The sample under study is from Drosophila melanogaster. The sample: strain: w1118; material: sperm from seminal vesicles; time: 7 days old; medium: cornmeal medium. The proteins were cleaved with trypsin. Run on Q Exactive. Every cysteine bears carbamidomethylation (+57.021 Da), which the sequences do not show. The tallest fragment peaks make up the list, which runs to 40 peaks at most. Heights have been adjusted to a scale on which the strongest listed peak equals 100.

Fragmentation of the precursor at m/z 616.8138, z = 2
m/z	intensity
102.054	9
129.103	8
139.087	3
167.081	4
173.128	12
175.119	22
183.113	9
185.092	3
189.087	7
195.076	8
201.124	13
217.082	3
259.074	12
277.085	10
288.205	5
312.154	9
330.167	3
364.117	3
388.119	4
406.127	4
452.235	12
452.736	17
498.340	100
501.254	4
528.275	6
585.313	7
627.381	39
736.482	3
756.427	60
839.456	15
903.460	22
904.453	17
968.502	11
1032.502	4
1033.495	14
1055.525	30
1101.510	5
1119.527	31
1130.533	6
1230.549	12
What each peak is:
102.054 E immonium
173.128 a2+
175.119 y1+
183.113 b2-H2O+
189.087 int. SE-CO
201.124 b2+
217.082 int. SE
259.074 int. EM(+15.99)-H2O
277.085 int. EM(+15.99)
288.205 y2+
312.154 b3-H2O+
330.167 b3+
364.117 int. SEM(+15.99)
388.119 int. EM(+15.99)E-H2O
406.127 int. EM(+15.99)E
452.235 y7++
498.340 y4+
627.381 y5+
756.427 y6+
903.460 y7+
968.502 y8-CH4SO+
1032.502 y8+
1119.527 y9+
Peptide candidates:
  ISEM(+15.99)EEPLLR [very high]
PTMs: oxidation on M4; Error: +1.0 ppm; Intensity explained: 71%; Species: Drosophila melanogaster; Observed mass: 1231.613 Da; Order not shown by the fragments: P7-L8